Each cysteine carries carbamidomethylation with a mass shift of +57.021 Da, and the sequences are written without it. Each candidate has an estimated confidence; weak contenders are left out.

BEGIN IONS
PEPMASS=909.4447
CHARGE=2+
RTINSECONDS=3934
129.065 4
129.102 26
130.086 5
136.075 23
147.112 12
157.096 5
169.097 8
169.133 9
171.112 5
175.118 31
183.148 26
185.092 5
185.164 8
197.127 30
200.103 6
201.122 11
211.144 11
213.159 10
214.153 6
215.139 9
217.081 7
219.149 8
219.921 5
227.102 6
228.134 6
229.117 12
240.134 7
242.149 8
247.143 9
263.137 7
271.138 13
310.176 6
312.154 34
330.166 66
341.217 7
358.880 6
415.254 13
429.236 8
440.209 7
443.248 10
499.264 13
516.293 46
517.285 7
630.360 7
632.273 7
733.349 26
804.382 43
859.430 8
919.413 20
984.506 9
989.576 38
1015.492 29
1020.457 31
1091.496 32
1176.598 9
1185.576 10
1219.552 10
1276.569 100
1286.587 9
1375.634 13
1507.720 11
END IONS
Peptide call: LTDLVGQATDAGCPPFR
Assignment confidence: secure
PTMs: only the fixed ones
Share of listed intensity explained: 64%
Bond coverage: 12 of 16
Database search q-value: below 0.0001
From protein: Calmodulin (PANT1444_LOCUS21147, A0A7S0I5E3)
Protein's organism: Phaeocystis antarctica
Neutral mass: 1816.875 Da
Order not shown by the fragments: L1-T2, G12-C13, P14-F16
Matched peaks: {"int(AG)": 129.07, "int(VG-CO)": 129.10, "int(VG)": 157.10, "y1": 175.12, "int(LV-CO)": 185.16, "b2-H2O": 197.13, "int(QA)": 200.10, "int(DL-CO)": 201.12, "int(LV)": 213.16, "b2": 215.14, "int(TD)": 217.08, "int(DL)": 229.12, "b3-H2O": 312.15, "b3": 330.17, "a4": 415.25, "int(TDLV)": 429.24, "b4": 443.25, "y4-NH3": 499.26, "y4": 516.29, "y6": 733.35, "y7": 804.38, "y8": 919.41, "y9": 1020.46, "y10": 1091.50, "y11": 1219.55, "y12": 1276.57, "y13": 1375.63}

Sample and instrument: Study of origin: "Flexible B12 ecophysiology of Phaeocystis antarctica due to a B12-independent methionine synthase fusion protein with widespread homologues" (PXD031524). The sample was prepared from Phaeocystis antarctica. Digestion was done with trypsin. Analysis was carried out on Q Exactive.